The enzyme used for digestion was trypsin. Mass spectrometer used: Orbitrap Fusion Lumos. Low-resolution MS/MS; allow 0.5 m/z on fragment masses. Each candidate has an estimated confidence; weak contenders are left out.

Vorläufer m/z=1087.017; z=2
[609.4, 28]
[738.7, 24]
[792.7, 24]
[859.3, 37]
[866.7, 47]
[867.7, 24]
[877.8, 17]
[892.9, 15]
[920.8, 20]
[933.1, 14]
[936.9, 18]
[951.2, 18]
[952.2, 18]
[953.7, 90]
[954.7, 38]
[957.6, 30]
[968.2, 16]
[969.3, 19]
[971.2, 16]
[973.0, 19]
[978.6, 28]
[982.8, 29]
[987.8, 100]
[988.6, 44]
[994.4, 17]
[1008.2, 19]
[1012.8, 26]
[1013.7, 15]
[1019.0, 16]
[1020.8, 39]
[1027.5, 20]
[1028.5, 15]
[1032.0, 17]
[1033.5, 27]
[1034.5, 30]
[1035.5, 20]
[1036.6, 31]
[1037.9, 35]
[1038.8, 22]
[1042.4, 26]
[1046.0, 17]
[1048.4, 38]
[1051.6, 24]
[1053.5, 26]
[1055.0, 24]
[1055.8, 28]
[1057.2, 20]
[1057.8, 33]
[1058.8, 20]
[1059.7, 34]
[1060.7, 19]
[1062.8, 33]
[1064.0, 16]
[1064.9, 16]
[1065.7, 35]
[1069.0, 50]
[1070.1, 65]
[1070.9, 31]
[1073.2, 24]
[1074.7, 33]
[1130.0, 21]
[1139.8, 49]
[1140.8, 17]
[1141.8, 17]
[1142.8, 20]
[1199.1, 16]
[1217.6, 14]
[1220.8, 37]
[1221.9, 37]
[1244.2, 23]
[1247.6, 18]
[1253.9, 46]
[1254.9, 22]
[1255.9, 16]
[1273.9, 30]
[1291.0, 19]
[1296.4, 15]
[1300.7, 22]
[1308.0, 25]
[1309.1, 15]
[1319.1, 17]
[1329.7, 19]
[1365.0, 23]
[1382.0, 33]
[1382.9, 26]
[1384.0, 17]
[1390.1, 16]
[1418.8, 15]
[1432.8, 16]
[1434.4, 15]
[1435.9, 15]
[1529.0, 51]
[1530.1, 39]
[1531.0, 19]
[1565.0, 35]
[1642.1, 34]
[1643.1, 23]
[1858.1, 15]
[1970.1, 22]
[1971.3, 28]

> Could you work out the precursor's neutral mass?
Result 2172.019 Da; calc: (m/z − 1.00728) × 2.

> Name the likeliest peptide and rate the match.
FAAEILM[Oxidation]QNWSGAEYELGK - 99%

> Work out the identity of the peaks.
609.4 [y5] | 738.7 [y6] | 792.7 [b7] | 866.7 [y8] | 867.7 [y8 iso1] | 892.9 [a8] | 920.8 [b8] | 953.7 [y9] | 954.7 [y9 iso1] | 1139.8 [y10] | 1140.8 [y10 iso1] | 1220.8 [b10] | 1253.9 [y11] | 1254.9 [y11 iso1] | 1308.0 [b11] | 1309.1 [b11 iso1] | 1365.0 [b12] | 1382.0 [y12] | 1382.9 [y12 iso1] | 1435.9 [b13] | 1529.0 [y13] | 1530.1 [y13 iso1] | 1565.0 [b14] | 1642.1 [y14] | 1643.1 [y14 iso1] | 1970.1 [b17] | 1971.3 [b17 iso1]